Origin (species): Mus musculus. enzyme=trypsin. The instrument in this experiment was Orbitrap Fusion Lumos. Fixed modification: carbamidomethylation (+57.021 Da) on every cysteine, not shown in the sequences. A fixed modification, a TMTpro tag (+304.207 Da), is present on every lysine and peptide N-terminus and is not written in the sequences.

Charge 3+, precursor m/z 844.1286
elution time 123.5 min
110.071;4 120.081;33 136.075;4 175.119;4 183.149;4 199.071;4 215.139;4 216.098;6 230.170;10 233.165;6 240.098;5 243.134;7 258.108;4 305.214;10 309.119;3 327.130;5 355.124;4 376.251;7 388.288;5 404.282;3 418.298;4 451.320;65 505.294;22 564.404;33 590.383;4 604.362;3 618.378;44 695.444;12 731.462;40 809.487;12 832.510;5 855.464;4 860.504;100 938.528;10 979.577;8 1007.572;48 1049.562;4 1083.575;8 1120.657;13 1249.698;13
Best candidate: AELLEFLESQQENMIK
Est. probability: 99%
Calculated mass: 2529.3646 Da
Mass error: -0.2 ppm
Source protein: DnaJ heat shock protein family (Hsp40) member C13 (Dnajc13, D4AFX7)
Residues: 1655-1670
Protein's organism: Mus musculus
Observed mass: 2529.364 Da
Residues whose order the peaks leave open: S9-Q11
Interpreted peaks: 451.320 (y1), 564.404 (y2), 695.444 (y3), 809.487 (y4), 938.528 (y5), 376.251 (b1), 505.294 (b2), 618.378 (b3), 731.462 (b4), 860.504 (b5), 1007.572 (b6), 1120.657 (b7), 1249.698 (b8), 1049.562 (y6-NH3), 590.383 (a3), 832.510 (a5), 979.577 (a6), 215.139 (EL-CO internal), 216.098 (SQ internal), 240.098 (QE-H2O internal), 243.134 (EL internal), 258.108 (QE internal), 120.081 (F immonium), 305.214 (intact tag)